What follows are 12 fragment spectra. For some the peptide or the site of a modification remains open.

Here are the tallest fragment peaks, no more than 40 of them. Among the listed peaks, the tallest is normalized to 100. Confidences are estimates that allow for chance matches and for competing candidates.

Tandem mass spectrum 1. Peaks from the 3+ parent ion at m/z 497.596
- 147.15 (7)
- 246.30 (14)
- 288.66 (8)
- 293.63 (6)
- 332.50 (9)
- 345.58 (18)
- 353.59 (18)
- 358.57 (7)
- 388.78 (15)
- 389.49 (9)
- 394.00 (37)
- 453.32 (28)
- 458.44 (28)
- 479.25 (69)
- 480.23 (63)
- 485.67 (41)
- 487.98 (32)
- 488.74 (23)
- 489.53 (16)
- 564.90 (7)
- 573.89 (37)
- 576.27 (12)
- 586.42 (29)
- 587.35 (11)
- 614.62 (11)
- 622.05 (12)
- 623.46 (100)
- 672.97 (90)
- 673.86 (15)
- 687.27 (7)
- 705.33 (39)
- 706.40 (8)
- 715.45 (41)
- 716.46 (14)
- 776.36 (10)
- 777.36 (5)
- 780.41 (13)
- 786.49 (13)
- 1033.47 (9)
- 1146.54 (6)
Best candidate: FTTPEEAEQIVVK - 99%
Share of listed intensity explained: 57%
From protein: Cation or drug efflux system protein (slr0369, Q55584)
Location: 250-262
Fragment ions:
* 147.15 = y1
* 246.30 = y2
* 586.42 = y5
* 293.63 = y5²⁺
* 715.45 = y6
* 358.57 = y6²⁺
* 786.49 = y7
* 394.00 = y7²⁺
* 622.05 = y11²⁺
* 576.27 = b5
* 288.66 = b5²⁺
* 705.33 = b6
* 353.59 = b6²⁺
* 776.36 = b7
* 388.78 = b7²⁺
* 453.32 = b8²⁺
* 1033.47 = b9
* 1146.54 = b10
* 573.89 = b10²⁺
* 623.46 = b11²⁺
* 687.27 = b6-H2O
* 564.90 = b10-H2O²⁺
* 614.62 = b11-H2O²⁺
* 458.44 = y4 or y8²⁺
* 587.35 = y5 isotope
* 706.40 = b6 isotope
* 716.46 = y6 isotope
* 777.36 = b7 isotope

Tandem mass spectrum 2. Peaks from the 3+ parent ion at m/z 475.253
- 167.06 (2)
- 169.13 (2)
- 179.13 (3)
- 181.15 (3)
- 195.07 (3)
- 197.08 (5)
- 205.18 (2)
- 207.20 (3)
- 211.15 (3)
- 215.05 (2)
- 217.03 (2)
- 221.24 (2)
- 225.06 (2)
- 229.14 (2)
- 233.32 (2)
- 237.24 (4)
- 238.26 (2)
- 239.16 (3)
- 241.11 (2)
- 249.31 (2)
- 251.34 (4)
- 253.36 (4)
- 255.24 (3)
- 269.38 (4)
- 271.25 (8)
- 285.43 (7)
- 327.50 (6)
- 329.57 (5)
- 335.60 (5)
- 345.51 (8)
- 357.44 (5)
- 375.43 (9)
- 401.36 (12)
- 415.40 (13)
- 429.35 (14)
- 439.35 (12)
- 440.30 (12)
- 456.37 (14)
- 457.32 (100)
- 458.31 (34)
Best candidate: RPEQKFQPEHK - 55%
Fragment ions:
* 457.32 = y7²⁺

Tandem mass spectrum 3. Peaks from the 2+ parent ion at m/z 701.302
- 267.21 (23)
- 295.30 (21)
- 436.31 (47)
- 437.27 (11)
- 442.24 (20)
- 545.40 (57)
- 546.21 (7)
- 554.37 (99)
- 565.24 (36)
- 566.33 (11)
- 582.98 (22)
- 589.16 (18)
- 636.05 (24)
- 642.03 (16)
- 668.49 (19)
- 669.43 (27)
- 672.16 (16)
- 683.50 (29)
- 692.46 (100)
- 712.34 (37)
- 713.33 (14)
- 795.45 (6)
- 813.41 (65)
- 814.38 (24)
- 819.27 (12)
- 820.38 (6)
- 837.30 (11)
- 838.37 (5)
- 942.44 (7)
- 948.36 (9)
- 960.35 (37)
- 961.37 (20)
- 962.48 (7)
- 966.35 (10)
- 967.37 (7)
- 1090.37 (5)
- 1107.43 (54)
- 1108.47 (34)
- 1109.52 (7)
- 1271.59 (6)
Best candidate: MYFM(ox)TFEGGFR - 99%
Share of listed intensity explained: 86%
From protein: NAD(P)H-quinone oxidoreductase chain 5 (ndhF, Q55429)
Location: 449-459
Fragment ions:
* 436.31 = y4
* 565.24 = y5
* 712.34 = y6
* 813.41 = y7
* 960.35 = y8
* 1107.43 = y9
* 554.37 = y9²⁺
* 636.05 = y10²⁺
* 295.30 = b2
* 442.24 = b3
* 589.16 = b4
* 837.30 = b6
* 966.35 = b7
* 795.45 = y7-H2O
* 942.44 = y8-H2O
* 1090.37 = y9-NH3
* 545.40 = y9-H2O²⁺
* 672.16 = b5-H2O
* 819.27 = b6-H2O
* 948.36 = b7-H2O
* 267.21 = a2
* 692.46 = parent-H2O²⁺
* 437.27 = y4 isotope
* 566.33 = y5 isotope
* 713.33 = y6 isotope
* 814.38 = y7 isotope
* 820.38 = b6-H2O isotope
* 838.37 = b6 isotope
* 961.37 = y8 isotope
* 967.37 = b7 isotope
* 1108.47 = y9 isotope

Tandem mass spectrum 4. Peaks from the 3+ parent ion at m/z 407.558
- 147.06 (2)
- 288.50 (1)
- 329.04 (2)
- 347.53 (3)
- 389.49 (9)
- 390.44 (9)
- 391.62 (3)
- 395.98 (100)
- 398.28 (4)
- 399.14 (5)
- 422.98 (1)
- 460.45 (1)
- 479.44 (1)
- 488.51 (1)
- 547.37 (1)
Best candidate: none found

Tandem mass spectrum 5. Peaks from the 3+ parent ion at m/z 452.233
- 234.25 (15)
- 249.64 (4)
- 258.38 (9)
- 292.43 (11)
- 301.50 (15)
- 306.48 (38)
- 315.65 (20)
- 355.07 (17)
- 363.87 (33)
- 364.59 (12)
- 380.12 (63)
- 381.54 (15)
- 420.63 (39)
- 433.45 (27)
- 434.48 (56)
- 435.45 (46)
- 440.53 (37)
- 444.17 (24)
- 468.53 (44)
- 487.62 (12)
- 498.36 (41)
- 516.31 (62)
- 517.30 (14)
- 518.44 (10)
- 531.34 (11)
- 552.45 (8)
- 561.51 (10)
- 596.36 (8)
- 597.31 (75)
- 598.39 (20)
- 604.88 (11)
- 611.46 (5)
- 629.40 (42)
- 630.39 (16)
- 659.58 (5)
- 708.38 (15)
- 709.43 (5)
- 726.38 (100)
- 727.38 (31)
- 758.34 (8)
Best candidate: KSAAASIEESFSK - 99%
Share of listed intensity explained: 60%
From protein: Slr1512 protein (slr1512, P73953)
Location: 165-177
Fragment ions:
* 234.25 = y2
* 597.31 = y5
* 726.38 = y6
* 363.87 = y6²⁺
* 420.63 = y7²⁺
* 516.31 = b6
* 629.40 = b7
* 315.65 = b7²⁺
* 758.34 = b8
* 380.12 = b8²⁺
* 444.17 = b9²⁺
* 708.38 = y6-H2O
* 249.64 = b6-H2O²⁺
* 611.46 = b7-H2O
* 552.45 = b11-H2O²⁺
* 561.51 = b11²⁺ or y11-H2O²⁺
* 604.88 = b12²⁺ or y12-H2O²⁺
* 517.30 = b6 isotope
* 598.39 = y5 isotope
* 630.39 = b7 isotope
* 709.43 = y6-H2O isotope
* 727.38 = y6 isotope

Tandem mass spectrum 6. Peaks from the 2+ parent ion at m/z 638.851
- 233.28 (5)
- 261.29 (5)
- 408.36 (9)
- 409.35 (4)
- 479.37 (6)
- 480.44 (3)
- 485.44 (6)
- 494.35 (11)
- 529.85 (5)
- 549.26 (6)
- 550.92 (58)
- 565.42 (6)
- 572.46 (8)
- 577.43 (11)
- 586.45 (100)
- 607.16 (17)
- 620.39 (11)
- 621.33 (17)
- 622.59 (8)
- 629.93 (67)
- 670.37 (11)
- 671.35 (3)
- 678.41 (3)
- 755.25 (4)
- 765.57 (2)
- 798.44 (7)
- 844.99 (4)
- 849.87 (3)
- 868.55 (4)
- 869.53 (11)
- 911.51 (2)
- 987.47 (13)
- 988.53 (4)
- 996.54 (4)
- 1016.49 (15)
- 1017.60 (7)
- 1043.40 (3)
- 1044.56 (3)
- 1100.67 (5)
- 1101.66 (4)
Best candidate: M(ox)IFAKPPSVLAS - 99%
Share of listed intensity explained: 79%
From protein: Uncharacterized PIN and TRAM-domain containing protein slr1972 (slr1972, P74117)
Location: 348-359
Fragment ions:
* 670.37 = y7
* 798.44 = y8
* 869.53 = y9
* 1016.49 = y10
* 565.42 = y11²⁺
* 261.29 = b2
* 408.36 = b3
* 479.37 = b4
* 607.16 = b5
* 987.47 = b9
* 494.35 = b9²⁺
* 1100.67 = b10
* 550.92 = b10²⁺
* 586.45 = b11²⁺
* 577.43 = b11-H2O²⁺
* 233.28 = a2
* 629.93 = parent-H2O²⁺
* 671.35 = y7 isotope
* 988.53 = b9 isotope
* 1017.60 = y10 isotope
* 1101.66 = b10 isotope

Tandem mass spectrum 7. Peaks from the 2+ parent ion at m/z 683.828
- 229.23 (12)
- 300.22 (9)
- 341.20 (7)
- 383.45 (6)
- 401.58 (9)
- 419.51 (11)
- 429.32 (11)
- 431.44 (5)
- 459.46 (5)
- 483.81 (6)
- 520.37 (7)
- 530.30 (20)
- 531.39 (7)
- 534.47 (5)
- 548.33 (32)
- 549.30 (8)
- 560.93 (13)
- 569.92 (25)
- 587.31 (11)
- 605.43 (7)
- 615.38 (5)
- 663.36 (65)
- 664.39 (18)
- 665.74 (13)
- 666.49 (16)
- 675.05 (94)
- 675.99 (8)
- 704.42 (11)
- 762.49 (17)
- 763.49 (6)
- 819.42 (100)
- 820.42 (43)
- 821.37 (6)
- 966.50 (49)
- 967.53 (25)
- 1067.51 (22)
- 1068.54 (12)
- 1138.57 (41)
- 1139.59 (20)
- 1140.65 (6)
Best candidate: not identified

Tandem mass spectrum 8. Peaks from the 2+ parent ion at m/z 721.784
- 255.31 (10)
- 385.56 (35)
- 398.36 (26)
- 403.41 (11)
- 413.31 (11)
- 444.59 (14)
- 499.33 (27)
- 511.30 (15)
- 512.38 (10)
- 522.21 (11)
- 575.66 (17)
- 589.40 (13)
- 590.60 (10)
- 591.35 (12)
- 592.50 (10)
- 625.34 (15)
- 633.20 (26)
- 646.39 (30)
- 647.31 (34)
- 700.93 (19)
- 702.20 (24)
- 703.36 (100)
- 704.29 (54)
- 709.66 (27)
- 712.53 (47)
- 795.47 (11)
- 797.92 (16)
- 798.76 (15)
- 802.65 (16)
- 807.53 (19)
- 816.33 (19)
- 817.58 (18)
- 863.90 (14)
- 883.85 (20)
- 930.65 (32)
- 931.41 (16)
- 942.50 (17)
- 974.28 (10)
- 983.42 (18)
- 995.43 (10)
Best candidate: unknown

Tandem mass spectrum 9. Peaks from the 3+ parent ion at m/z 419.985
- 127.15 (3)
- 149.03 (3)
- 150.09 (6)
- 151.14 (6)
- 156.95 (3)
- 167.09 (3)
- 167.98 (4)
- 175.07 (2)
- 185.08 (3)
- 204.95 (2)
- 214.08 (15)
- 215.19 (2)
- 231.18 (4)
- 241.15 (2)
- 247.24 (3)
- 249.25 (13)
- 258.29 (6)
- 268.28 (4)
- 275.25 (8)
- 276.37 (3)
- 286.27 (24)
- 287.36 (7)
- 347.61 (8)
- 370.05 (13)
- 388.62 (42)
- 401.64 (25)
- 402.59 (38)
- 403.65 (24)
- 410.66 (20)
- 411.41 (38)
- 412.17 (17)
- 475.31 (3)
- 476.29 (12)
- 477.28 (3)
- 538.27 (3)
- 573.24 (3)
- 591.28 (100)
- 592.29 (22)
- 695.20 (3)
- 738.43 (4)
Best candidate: no confident match

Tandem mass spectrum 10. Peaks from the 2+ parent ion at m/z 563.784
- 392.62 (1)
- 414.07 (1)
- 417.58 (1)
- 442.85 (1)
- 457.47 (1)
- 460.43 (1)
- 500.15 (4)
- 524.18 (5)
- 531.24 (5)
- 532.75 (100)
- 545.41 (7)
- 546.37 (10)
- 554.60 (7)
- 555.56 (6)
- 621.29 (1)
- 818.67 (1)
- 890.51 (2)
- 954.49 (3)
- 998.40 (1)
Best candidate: no peptide assigned

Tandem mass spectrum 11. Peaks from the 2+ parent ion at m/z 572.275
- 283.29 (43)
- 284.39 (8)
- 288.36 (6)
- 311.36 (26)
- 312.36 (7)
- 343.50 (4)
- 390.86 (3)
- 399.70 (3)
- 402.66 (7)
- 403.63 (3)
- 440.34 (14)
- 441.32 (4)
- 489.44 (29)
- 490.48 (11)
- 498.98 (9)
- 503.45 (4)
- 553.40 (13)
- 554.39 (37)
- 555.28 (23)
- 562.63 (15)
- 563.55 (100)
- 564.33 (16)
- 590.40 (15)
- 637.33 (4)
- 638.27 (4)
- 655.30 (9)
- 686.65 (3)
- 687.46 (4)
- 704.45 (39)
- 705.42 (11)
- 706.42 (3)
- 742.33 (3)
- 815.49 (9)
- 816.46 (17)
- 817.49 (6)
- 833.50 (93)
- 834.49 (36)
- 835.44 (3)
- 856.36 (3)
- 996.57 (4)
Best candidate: FYENTSNIR - 99%
Share of listed intensity explained: 83%
From protein: Drug sensory protein A (dspA, P20169)
Location: 97-105
Fragment ions:
* 288.36 = y2
* 489.44 = y4
* 590.40 = y5
* 704.45 = y6
* 833.50 = y7
* 996.57 = y8
* 498.98 = y8²⁺
* 311.36 = b2
* 440.34 = b3
* 554.39 = b4
* 655.30 = b5
* 742.33 = b6
* 856.36 = b7
* 686.65 = y6-H2O
* 687.46 = y6-NH3
* 815.49 = y7-H2O
* 816.46 = y7-NH3
* 637.33 = b5-H2O
* 638.27 = b5-NH3
* 283.29 = a2
* 563.55 = parent-H2O²⁺
* 441.32 = b3 isotope
* 490.48 = y4 isotope
* 705.42 = y6 isotope
* 817.49 = y7-NH3 isotope
* 834.49 = y7 isotope

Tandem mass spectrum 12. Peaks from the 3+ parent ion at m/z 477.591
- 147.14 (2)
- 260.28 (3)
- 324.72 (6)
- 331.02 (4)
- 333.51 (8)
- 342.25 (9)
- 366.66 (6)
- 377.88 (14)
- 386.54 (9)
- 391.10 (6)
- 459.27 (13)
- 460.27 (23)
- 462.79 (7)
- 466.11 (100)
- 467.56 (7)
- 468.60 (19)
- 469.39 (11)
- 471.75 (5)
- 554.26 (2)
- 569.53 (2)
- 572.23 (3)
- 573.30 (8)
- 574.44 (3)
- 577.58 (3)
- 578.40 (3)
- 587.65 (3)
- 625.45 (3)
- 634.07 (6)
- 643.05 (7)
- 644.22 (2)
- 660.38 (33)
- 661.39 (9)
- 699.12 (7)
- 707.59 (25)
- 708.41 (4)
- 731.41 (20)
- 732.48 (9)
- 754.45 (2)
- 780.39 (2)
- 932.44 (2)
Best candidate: QKVESQASNQALK - 99%
Share of listed intensity explained: 30%
From protein: Sll1757 protein (sll1757, P73652)
Location: 239-251
Fragment ions:
* 147.14 = y1
* 260.28 = y2
* 459.27 = y4
* 573.30 = y5
* 660.38 = y6
* 731.41 = y7
* 587.65 = y11²⁺
* 572.23 = b5
* 386.54 = b7²⁺
* 554.26 = b5-H2O
* 754.45 = b7-NH3
* 471.75 = parent-H2O³⁺
* 574.44 = y5 isotope
* 661.39 = y6 isotope
* 732.48 = y7 isotope

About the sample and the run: The sample comes from Synechocystis sp. PCC 6803. The study characterises SliP4, a 37-amino-acid high-light-induced protein of Synechocystis sp. PCC 6803, and its association with photosystem I, photosystem II and NDH1 complexes. FLAG-tagged SliP4 and associated proteins were purified from wild-type, PSI-less and PSII-less backgrounds, separated by native and SDS gels, and gel bands or spots were identified by mass spectrometry. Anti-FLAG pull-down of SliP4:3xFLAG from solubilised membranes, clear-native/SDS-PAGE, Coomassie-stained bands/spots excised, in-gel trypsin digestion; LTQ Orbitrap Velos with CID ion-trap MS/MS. The digest was prepared with trypsin. The data come from LTQ Orbitrap Velos. Fragment m/z values are accurate only to about 0.5.